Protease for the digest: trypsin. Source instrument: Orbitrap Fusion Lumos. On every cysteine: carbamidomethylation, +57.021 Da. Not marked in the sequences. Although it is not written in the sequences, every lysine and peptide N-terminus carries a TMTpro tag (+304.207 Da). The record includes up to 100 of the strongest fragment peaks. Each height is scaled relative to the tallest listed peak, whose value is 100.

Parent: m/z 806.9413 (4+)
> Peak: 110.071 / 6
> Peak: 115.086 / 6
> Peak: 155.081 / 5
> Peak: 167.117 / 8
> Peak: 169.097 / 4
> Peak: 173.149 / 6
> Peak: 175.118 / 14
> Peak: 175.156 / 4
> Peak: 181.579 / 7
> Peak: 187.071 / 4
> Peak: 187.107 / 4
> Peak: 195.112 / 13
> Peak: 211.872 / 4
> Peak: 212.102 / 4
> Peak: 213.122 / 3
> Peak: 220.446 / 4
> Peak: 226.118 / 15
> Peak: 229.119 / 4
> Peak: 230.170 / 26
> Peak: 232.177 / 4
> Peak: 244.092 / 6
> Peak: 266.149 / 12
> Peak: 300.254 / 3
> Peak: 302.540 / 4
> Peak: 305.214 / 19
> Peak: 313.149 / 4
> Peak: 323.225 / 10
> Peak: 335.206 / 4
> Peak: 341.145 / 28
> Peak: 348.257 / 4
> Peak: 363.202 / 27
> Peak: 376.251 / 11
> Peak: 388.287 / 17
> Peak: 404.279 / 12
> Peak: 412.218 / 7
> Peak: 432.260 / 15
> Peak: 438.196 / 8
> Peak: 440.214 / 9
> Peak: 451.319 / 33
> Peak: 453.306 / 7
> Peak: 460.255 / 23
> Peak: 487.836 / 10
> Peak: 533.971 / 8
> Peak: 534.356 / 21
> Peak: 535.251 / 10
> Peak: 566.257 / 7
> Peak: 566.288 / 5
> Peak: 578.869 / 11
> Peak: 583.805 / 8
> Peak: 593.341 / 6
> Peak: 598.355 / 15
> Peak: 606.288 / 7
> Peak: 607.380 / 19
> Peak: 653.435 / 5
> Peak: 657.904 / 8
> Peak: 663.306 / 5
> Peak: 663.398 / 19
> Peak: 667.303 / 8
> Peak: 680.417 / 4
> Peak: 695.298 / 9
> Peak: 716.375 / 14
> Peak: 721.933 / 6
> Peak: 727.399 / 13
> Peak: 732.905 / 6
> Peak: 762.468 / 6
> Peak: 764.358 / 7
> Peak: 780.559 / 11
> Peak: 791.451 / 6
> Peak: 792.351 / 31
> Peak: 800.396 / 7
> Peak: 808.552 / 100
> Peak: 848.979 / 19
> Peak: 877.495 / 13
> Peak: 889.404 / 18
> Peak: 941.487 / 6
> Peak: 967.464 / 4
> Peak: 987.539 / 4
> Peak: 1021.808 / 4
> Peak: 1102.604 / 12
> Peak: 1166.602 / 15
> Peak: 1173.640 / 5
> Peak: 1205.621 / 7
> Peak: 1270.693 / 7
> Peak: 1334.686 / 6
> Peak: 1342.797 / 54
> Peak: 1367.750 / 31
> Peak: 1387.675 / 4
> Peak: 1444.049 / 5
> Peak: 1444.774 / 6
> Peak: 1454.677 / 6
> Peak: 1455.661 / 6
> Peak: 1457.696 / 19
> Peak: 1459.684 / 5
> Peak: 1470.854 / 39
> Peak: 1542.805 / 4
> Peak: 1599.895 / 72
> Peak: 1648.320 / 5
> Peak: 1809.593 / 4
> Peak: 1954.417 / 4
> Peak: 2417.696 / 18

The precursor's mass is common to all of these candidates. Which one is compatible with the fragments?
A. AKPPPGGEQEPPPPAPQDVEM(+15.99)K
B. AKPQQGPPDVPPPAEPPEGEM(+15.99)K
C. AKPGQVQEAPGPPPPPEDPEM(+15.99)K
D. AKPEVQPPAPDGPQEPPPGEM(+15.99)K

A. b and y ions matched in the spectrum: 17 for A, 6 for B, 6 for C and 6 for D.

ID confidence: 99%
Ion assignments: {"451.32": "y1", "598.36": "y2", "727.40": "y3", "941.49": "y5", "1166.60": "y7", "583.81": "y7 2+", "1334.69": "y9", "716.38": "y10 2+", "376.25": "b1", "808.55": "b2", "453.31": "b3 2+", "578.87": "b6 2+", "607.38": "b7 2+", "1342.80": "b8", "1470.85": "b9", "1599.90": "b10", "848.98": "b11 2+", "534.36": "y2-CH4SO", "663.40": "y3-CH4SO", "762.47": "y4-CH4SO", "877.50": "y5-CH4SO", "1102.60": "y7-CH4SO", "1173.64": "y8-CH4SO", "1270.69": "y9-CH4SO", "1367.75": "y10-CH4SO", "791.45": "b10-H2O 2+", "348.26": "a1", "780.56": "a2", "155.08": "int(PG)", "167.12": "int(PP-CO)", "169.10": "int(PA)", "187.07": "int(GE)", "195.11": "int(PP)", "212.10": "int(PGG)", "226.12": "int(PQ)", "229.12": "int(VE)", "244.09": "int(QD)", "266.15": "int(PPA)", "341.15": "int(PQD)", "363.20": "int(PPPA)", "438.20": "int(PPGGE)", "440.21": "int(PQDV)", "460.26": "int(PPPPA)", "535.25": "int(PPPGGE)", "566.26": "int(PPGGEQ)", "606.29": "int(PPAPQD)", "305.21": "cleaved tag"}